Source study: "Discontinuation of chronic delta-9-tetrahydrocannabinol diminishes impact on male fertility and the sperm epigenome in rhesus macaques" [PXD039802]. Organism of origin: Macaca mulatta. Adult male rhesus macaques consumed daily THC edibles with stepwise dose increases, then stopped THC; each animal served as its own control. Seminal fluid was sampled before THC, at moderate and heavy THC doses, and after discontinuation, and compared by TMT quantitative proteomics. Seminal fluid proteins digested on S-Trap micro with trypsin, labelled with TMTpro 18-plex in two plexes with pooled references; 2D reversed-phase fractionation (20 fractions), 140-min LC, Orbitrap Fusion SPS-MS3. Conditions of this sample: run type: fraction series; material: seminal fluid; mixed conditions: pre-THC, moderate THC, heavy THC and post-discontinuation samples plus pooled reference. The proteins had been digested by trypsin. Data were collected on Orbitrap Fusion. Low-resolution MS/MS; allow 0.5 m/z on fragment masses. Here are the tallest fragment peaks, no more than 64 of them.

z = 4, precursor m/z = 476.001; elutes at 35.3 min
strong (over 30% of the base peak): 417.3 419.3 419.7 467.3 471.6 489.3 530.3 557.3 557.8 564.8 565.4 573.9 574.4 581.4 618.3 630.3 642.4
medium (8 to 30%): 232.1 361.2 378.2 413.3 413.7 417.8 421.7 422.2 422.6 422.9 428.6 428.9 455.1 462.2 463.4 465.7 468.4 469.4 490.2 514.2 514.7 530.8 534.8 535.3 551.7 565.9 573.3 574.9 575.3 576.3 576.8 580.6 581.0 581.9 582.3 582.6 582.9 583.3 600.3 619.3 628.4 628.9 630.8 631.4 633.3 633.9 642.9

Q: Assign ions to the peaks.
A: 232.1 y2; 361.2 y3; 489.3 y4; 618.3 y5; 378.2 y6(2+); 421.7 y7(2+); 534.8 y9(2+); 417.3 b4(2+); 530.3 b6(2+); 573.9 b7(2+); 642.4 b8(2+); 490.2 y4 isotope; 619.3 y5 isotope

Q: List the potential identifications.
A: (+304.21)-REQDLLSHEQEGR, almost certain

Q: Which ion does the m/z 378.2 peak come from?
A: The signal at m/z 378.2 is annotated y6(2+): the last 6 residues (HEQEGR), charge 2+.

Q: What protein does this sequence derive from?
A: Semenogelin-2 (SEMG2, Q95196), residues 657 to 669; the same sequence is also encoded elsewhere (other genes: 1).

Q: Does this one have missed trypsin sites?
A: The number of missed sites is 1: after R1.

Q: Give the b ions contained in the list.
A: b4, b6, b7 and b8.